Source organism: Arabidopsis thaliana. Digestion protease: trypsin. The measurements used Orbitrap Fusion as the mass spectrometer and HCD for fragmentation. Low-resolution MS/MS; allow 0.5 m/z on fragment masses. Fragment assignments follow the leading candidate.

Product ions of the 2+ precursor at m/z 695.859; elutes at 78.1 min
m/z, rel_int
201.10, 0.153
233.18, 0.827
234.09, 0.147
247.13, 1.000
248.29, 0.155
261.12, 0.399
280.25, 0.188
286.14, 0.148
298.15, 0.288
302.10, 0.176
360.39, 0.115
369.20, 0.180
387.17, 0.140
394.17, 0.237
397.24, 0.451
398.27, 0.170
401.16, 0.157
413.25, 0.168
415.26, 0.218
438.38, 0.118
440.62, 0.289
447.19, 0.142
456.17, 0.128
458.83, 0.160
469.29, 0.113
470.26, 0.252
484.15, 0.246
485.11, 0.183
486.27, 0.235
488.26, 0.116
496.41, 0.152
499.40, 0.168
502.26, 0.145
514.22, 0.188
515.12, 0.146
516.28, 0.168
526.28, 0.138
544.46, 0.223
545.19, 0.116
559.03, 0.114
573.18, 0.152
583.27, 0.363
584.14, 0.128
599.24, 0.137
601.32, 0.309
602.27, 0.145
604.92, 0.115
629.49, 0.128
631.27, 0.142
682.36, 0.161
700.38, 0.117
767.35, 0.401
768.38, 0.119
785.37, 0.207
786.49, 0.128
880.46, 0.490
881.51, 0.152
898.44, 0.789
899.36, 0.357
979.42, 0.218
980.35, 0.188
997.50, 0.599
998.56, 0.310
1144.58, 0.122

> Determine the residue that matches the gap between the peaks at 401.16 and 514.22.
The spacing comes out at 113.06. That corresponds to leucine or isoleucine (L/I), residue mass 113.08.

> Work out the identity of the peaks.
- y_2 +ID, 247.13
- y_3 +F, 394.17
- b_3 +VAD, 286.14
- b_4 +D, 401.16
- b_5 +L, 514.22
- b_6 +S, 601.32
- b_8 +PS, 785.37
- b_9 +I, 898.44
- b_10 +V, 997.50
- b_11 +F, 1144.58
- b_6-H2O, 583.27
- b_8-H2O, 767.35
- b_9-H2O, 880.46
- b_10-H2O, 979.42
- a_5, 486.27
- b_6-H2O isotope, 584.14
- b_6 isotope, 602.27
- b_8-H2O isotope, 768.38
- b_8 isotope, 786.49
- b_9-H2O isotope, 881.51
- b_9 isotope, 899.36
- b_10 isotope, 998.56

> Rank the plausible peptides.
- VADDLSPSIVFID, 99%

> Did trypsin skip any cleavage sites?
Count: 0.

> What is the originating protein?
26S proteasome regulatory subunit 4 homolog A (RPT2A, Q9SZD4), residues 276 to 288; the same sequence is also encoded elsewhere (other genes: 3).

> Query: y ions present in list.
y2 and y3.

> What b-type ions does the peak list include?
b3, b4, b5, b6, b8, b9, b10 and b11.